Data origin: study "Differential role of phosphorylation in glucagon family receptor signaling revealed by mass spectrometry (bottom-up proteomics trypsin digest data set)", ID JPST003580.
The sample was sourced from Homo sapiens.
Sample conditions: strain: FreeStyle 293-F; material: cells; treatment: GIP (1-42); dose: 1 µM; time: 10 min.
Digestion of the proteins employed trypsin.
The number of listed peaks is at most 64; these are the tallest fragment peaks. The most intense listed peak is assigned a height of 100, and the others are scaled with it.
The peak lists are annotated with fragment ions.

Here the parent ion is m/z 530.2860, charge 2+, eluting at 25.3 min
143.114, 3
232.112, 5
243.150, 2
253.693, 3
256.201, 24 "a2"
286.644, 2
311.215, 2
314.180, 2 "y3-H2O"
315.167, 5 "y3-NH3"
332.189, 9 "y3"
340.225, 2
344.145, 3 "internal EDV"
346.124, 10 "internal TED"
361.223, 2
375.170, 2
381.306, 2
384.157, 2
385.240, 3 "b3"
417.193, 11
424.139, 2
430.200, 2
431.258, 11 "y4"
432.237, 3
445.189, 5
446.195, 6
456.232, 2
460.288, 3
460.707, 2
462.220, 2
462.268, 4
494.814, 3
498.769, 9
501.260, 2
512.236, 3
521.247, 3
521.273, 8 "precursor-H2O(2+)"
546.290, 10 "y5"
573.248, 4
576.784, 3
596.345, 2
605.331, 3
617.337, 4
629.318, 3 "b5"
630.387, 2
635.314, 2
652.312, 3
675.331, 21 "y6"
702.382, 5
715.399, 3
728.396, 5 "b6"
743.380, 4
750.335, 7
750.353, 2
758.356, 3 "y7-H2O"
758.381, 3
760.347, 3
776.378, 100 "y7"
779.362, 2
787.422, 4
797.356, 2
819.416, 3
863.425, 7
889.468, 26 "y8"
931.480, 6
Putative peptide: (cam)-LITEDVQGK 0.85 / none of these 0.15
Calculated mass: 1058.5608 Da | Error: -3.2 ppm | Bonds covered: 6 of 8 | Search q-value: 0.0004 | Observed mass: 1058.557 Da | Residues the ladder does not order: Q7-K9